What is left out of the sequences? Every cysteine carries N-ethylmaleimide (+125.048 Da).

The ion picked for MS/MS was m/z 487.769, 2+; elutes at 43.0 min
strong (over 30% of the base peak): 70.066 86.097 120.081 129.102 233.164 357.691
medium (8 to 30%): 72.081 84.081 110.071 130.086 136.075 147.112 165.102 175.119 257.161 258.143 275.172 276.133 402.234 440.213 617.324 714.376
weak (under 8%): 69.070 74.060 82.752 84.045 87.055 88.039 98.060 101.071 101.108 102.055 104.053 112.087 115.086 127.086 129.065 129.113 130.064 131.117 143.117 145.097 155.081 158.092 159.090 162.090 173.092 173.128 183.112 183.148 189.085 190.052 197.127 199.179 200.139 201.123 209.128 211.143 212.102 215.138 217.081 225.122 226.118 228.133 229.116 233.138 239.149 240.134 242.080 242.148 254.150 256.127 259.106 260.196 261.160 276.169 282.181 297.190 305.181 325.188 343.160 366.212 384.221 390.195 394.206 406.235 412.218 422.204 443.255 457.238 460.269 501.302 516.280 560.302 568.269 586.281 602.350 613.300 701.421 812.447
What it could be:
- LFPGGLDQK (confidence 99%)
Mods: none; Elemental formula: C45H71N11O13; Matched intensity: 67%; Bond coverage: 6 of 8; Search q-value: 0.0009; Source protein: Calreticulin (Calr, P18418); Protein's organism: Rattus norvegicus; Precursor neutral mass: 973.523 Da; Stretches of unproven order: L1-F2, G5-L6
Ion assignments: 70.066 is Imm-P; 84.045 is Imm-Q-NH3; 84.081 is Imm-K-NH3; 86.097 is Imm-L/I; 88.039 is Imm-D; 101.071 is Imm-Q; 101.108 is Imm-K; 120.081 is Imm-F; 127.086 is internal PG-CO; 129.102 is y1-H2O; 130.086 is y1-NH3; 147.112 is y1; 155.081 is internal PG; 201.123 is internal LD-CO; 212.102 is internal PGG; 228.133 is internal GGL; 229.116 is internal LD; 233.164 is a2; 257.161 is y2-H2O; 258.143 is y2-NH3; 261.160 is b2; 275.172 is y2; 325.188 is internal PGGL; 343.160 is internal GGLD; 357.691 is y7²⁺; 390.195 is y3; 440.213 is internal PGGLD; 560.302 is y5; 568.269 is internal PGGLDQ; 617.324 is y6; 714.376 is y7

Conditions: The origin of the sample is Rattus norvegicus. The sample: material: cardiac mitochondria; treatment: ex vivo ischemia-reperfusion; medium: hyperglycemic Krebs-Henseleit buffer. The digestion used trypsin. Instrument: Q Exactive HF.